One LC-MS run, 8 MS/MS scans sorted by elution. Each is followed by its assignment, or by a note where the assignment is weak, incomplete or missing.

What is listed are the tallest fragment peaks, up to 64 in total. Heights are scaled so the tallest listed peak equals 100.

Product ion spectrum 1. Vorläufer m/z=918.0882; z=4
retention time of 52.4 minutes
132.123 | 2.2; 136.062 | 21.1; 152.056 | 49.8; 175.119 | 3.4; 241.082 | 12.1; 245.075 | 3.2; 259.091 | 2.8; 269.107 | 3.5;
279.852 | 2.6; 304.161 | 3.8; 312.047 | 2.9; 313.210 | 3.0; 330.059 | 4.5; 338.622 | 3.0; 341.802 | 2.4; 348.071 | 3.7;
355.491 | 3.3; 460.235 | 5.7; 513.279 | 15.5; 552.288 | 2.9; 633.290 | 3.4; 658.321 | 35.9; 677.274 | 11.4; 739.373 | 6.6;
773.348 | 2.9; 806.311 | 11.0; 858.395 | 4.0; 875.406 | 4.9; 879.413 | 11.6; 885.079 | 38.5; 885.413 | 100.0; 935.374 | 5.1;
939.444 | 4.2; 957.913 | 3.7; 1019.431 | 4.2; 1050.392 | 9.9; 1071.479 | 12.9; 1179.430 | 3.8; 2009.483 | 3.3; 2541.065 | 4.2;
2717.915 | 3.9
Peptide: MHNLHGTKPPPS[Phospho]EGS[Phospho]DEEEEEEDEEDEEER
Confidence: 55%
Runners-up: MHNLHGT[Phospho]KPPPSEGS[Phospho]DEEEEEEDEEDEEER (20%); MHNLHGT[Phospho]KPPPS[Phospho]EGSDEEEEEEDEEDEEER (15%)
From protein: Glutamate-rich WD repeat-containing protein 1 (GRWD1, Q9BQ67)
Identified fragments under the best match:
ion	m/z
y1	175.119
b2	269.107
y2	304.161
b8 2+	460.235
b5	633.290
y5	677.274
b7-H2O	773.348
y6	806.311
y7	935.374
y8	1050.392
y9	1179.430
b23-NH3	2717.915

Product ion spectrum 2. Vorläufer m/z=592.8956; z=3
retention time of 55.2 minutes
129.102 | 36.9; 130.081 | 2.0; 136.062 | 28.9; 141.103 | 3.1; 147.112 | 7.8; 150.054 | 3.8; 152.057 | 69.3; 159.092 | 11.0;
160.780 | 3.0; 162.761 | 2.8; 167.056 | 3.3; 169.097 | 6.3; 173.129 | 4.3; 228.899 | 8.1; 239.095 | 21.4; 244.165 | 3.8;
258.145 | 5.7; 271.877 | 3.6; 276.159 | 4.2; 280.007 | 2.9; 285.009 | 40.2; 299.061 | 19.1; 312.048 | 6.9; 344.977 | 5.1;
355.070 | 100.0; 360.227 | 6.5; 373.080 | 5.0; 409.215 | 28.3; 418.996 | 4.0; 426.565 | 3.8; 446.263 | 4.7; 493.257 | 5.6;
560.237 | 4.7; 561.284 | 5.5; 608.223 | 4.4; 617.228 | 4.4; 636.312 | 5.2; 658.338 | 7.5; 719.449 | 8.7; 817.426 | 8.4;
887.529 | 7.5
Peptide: SSGHS[Phospho]SSELS[Phospho]PDAVEK
Confidence: 20%
Runners-up: SS[Phospho]GHSSSELS[Phospho]PDAVEK (20%); S[Phospho]SGHSSSELS[Phospho]PDAVEK (15%); SSGHSSS[Phospho]ELS[Phospho]PDAVEK (15%)
Identified fragments under the best match:
ion	m/z
y1-H2O	129.102
y1	147.112
y2-H2O	258.145
y2	276.159
y4	446.263
prec-H3PO4 3+	560.237
y5	561.284
b12-H3PO4 2+	617.228
y6	658.338

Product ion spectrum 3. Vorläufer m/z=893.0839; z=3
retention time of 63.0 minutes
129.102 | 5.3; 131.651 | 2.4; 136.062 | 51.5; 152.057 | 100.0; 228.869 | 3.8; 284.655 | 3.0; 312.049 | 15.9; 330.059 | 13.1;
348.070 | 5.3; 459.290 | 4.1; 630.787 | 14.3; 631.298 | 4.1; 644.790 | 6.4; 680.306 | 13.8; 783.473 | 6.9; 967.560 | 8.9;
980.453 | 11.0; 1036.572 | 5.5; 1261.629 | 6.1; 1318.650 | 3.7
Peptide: TDSQSVRHS[Phospho]PIAPSS[Phospho]PSPQVLAQK
Confidence: 30%
Runners-up: T[Phospho]DSQSVRHSPIAPSS[Phospho]PSPQVLAQK (15%); TDSQSVRHS[Phospho]PIAPS[Phospho]SPSPQVLAQK (10%); TDS[Phospho]QSVRHSPIAPSS[Phospho]PSPQVLAQK (10%)
Identified fragments under the best match:
ion	m/z
y1-H2O	129.102
y4	459.290
b11 2+	644.790
b12 2+	680.306
y7	783.473
y9	967.560
b9-H3PO4	980.453
y10-H3PO4	1036.572
b12-H3PO4	1261.629
y12	1318.650

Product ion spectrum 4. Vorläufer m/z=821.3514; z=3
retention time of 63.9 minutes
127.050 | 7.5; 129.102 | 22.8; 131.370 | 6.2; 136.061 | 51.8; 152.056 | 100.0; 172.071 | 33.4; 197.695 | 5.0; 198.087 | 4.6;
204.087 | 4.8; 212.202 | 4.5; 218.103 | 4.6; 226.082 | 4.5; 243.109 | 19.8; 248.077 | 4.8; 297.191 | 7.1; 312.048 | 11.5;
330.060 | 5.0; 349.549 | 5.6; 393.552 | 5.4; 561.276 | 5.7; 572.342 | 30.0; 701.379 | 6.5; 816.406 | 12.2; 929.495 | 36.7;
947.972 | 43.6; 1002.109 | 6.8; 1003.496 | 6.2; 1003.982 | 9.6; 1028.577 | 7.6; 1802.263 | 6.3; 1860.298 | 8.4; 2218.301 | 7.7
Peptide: GNAEGS[Phospho]S[Phospho]DEEGKLVIDEPAKEK
Confidence: 90%
Mods: phosphorylation on S6 and phosphorylation on S7 | Theoretical neutral mass: 2461.0299 Da | Bonds covered: 7 of 21 | From protein: Hepatoma-derived growth factor (HDGF, P51858) | Residues the ladder does not order: G1-N2, E4-L13, P18-K22
Identified fragments:
ion	m/z
y1-H2O	129.102
b2	172.071
b3-NH3	226.082
b3	243.109
internal-PAK	297.191
y5	572.342
y6	701.379
y7	816.406
y8	929.495
y9	1028.577

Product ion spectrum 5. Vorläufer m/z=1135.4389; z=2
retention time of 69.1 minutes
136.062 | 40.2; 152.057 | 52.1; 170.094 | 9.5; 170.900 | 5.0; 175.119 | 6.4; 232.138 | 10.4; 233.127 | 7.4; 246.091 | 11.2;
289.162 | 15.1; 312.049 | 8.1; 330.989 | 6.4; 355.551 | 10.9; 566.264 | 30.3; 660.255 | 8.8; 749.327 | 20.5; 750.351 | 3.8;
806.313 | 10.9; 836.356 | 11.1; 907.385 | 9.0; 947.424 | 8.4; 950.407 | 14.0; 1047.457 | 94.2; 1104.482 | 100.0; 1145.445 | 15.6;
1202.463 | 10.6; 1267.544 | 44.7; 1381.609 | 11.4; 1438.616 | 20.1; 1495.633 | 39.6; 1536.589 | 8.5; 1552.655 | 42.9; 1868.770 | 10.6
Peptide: NMGGPYGGGNYGPGGSGGS[Phospho]GGYGGR
Confidence: 90%
Runners-up: NMGGPYGGGNYGPGGS[Phospho]GGSGGYGGR (5%)
Mods: phosphorylation on S19 | Theoretical neutral mass: 2268.8644 Da | Bonds covered: 8 of 24 | From protein: Heterogeneous nuclear ribonucleoproteins A2/B1 (HNRNPA2B1, P22626) | Residues the ladder does not order: N1-M2, G3-G8, G9-Y11, P13-S19, G20-Y22
Identified fragments under the best match:
ion	m/z
y1	175.119
y2	232.138
b2	246.091
y3	289.162
y6	566.264
b7-NH3	660.255
y9-H3PO4	749.327
y10-H3PO4	836.356
y12-H3PO4	950.407
y13-H3PO4	1047.457
y14-H3PO4	1104.482
y13	1145.445
y14	1202.463
y15-H3PO4	1267.544
y16-H3PO4	1381.609
y17-H3PO4	1438.616
y18-H3PO4	1495.633
y17	1536.589
y19-H3PO4	1552.655

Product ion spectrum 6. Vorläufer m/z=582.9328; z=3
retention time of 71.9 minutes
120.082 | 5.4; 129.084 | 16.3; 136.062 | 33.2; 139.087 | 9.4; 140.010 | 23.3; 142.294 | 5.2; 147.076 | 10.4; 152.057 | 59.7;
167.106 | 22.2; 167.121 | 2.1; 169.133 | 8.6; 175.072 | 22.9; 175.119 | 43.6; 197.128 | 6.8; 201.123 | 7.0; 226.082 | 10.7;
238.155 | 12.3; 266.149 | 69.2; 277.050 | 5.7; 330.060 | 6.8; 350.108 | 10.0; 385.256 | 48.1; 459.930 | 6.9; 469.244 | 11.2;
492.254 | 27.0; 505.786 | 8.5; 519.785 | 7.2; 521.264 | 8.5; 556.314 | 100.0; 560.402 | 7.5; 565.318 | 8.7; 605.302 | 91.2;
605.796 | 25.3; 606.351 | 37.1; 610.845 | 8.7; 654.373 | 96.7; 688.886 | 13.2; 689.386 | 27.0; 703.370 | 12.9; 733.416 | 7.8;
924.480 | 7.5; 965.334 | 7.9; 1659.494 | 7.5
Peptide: SSS[Phospho]PVTELASRS[Phospho]PIR
Confidence: 75%
Runners-up: SSS[Phospho]PVTELAS[Phospho]RSPIR (10%)
From protein: Serine/arginine repetitive matrix protein 2 (SRRM2, Q9UQ35)
Identified fragments under the best match:
ion	m/z
a2	147.076
internal-PV-CO	169.133
b2	175.072
y1	175.119
internal-PV	197.128
internal-VT	201.123
y3	385.256
y12 3+	469.244
y9-H3PO4 2+	505.786
y10-H3PO4 2+	556.314
y10 2+	605.302
y12-H3PO4 2+	654.373
y12 2+	703.370

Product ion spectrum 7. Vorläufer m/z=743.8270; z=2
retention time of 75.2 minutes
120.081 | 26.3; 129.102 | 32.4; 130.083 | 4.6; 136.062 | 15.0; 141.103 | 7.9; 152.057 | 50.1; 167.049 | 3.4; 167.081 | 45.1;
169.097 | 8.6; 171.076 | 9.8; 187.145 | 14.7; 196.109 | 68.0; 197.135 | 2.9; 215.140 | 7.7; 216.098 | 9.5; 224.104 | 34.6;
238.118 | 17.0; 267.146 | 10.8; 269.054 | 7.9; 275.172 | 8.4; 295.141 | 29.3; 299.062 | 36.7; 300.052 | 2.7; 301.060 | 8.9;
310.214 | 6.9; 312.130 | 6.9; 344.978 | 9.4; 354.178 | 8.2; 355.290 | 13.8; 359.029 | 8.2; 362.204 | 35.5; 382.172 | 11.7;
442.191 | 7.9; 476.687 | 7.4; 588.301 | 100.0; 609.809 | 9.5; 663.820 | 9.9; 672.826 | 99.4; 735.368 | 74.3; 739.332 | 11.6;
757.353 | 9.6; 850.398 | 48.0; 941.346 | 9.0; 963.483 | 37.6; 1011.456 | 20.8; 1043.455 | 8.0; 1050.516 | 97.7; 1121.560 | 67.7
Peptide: TS[Phospho]PASLDFPESQK
Confidence: 85%
Runners-up: T[Phospho]SPASLDFPESQK (15%)
Mods: phosphorylation on S2 | Theoretical neutral mass: 1485.6389 Da | Bonds covered: 9 of 12 | From protein: Chromosome alignment-maintaining phosphoprotein 1 (CHAMP1, Q96JM3) | Residues the ladder does not order: T1-S2, P9-E10, Q12-K13
Identified fragments under the best match:
ion	m/z
Imm-F	120.081
y1-H2O	129.102
internal-PA-CO	141.103
internal-PA	169.097
b2-H3PO4	171.076
internal-SQ	216.098
b2	269.054
y2	275.172
y3	362.204
y5	588.301
y11 2+	609.809
y6	735.368
y7	850.398
y8	963.483
y9	1050.516
y10	1121.560

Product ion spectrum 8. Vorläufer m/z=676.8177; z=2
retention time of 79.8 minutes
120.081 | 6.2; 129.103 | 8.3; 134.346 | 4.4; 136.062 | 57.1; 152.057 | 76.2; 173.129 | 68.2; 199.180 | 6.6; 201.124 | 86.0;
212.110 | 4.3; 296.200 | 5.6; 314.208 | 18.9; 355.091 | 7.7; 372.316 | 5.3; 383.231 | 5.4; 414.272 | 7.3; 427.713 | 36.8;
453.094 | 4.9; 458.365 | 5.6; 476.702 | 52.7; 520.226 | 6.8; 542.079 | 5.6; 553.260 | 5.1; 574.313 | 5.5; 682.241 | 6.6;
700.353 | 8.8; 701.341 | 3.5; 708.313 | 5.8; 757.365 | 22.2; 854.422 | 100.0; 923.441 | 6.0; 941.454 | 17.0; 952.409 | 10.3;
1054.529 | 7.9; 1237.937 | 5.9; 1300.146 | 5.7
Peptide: SILSPGGS[Phospho]C[Carbamidomethyl]GPIK
Confidence: 99%
Mods: phosphorylation on S8 and carbamidomethylation on C9 | Theoretical neutral mass: 1351.6207 Da | Bonds covered: 4 of 12 | From protein: General transcription factor II-I (GTF2I, P78347) | Residues the ladder does not order: S1-I2, P5-C9, G10-K13
Identified fragments:
ion	m/z
y1-H2O	129.103
a2	173.129
b2	201.124
b3-H2O	296.200
b3	314.208
b4-H2O	383.231
y4	414.272
y9-H3PO4 2+	427.713
y9 2+	476.702
y7-H3PO4	700.353
y8-H3PO4	757.365
y9-H3PO4	854.422
y10-H3PO4	941.454
y9	952.409
y11-H3PO4	1054.529

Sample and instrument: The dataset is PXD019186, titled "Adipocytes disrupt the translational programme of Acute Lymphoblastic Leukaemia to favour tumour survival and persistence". The sample was taken from Homo sapiens. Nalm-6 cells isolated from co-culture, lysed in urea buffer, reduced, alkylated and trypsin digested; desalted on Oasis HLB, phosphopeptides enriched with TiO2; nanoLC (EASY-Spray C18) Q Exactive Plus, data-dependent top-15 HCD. The sample: strain: Nalm-6; material: leukaemia cells isolated from co-culture; health: acute lymphoblastic leukaemia; medium: RPMI 1640 with 10% FBS; extract: phosphopeptides (TiO2 enrichment). Enzymatic digestion was performed using trypsin.